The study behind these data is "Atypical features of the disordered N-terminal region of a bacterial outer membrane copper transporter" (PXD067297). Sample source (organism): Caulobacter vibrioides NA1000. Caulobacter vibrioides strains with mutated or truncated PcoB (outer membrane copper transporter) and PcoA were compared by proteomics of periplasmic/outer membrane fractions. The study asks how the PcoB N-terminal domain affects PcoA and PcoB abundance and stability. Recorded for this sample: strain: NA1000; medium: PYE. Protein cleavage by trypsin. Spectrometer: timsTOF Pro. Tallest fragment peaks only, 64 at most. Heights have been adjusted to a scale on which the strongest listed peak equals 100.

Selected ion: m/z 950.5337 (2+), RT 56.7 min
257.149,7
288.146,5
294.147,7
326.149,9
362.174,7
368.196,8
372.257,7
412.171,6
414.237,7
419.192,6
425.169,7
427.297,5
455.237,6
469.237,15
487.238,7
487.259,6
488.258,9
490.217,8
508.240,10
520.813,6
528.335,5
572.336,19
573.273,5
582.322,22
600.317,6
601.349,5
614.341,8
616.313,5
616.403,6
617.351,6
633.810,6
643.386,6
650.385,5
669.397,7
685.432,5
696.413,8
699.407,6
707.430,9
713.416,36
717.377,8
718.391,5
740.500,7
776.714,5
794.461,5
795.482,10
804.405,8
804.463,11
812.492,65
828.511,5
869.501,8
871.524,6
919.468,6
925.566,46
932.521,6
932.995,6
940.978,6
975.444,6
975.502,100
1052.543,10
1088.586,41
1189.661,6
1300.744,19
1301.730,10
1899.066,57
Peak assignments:
y10 975.502
y10^2 488.258
y11 1088.586
y13 1300.744
b6 487.259
b8 713.416
b9 812.492
b10 925.566
y7-NH3 717.377
y8-NH3 804.405
b5-H2O 368.196
b6-H2O 469.237
b7-H2O 582.322
Matches:
1. AGGVTTLLVLPGSANLFGGR | probable
Modifications: none
Elemental formula: C85H142N24O25
Intensity explained: 49%
Organism: Caulobacter vibrioides
Observed mass: 1899.053 Da
Residues the ladder does not order: A1-T6, P11-R20